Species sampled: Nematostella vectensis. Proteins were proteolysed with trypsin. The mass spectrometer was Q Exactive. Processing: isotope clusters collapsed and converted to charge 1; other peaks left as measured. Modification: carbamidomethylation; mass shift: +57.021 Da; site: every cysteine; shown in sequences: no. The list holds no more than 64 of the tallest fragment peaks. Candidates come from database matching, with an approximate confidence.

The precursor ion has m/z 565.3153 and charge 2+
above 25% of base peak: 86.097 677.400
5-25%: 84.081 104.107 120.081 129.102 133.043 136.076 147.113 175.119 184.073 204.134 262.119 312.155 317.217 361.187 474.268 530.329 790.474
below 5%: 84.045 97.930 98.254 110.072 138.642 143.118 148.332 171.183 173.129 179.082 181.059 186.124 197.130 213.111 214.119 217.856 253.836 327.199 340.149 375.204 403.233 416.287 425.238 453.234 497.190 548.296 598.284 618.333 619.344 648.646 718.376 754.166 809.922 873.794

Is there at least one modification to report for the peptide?
Yes, as follows: cyclisation to pyroglutamate on the N-terminus.

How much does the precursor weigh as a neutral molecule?
1128.616 Da. Working: subtract the proton mass 1.00728 from the m/z, then multiply by 2.

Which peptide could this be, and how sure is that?
1. (-17.03)-QDIIFNVIGK	near certain, 99%

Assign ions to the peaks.
| m/z | ion |
|---|---|
| 86.097 | immonium L/I |
| 677.400 | y6 |
| 120.081 | immonium F |
| 204.134 | y2 |
| 129.102 | y1-H2O |
| 361.187 | internal FNV |
| 84.081 | immonium K-NH3 |
| 317.217 | y3 |
| 530.329 | y5 |
| 262.119 | internal FN |
| 312.155 | a3 |
| 790.474 | y7 |
| 474.268 | internal IFNV |
| 147.113 | y1 |
| 340.149 | b3 |
| 453.234 | b4 |
| 425.238 | a4 |
| 416.287 | y4 |
| 214.119 | internal NV |
| 186.124 | y2-H2O |
| 84.045 | a1 |
| 375.204 | internal IFN |

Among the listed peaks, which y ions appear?
y1, y2, y3, y4, y5, y6 and y7.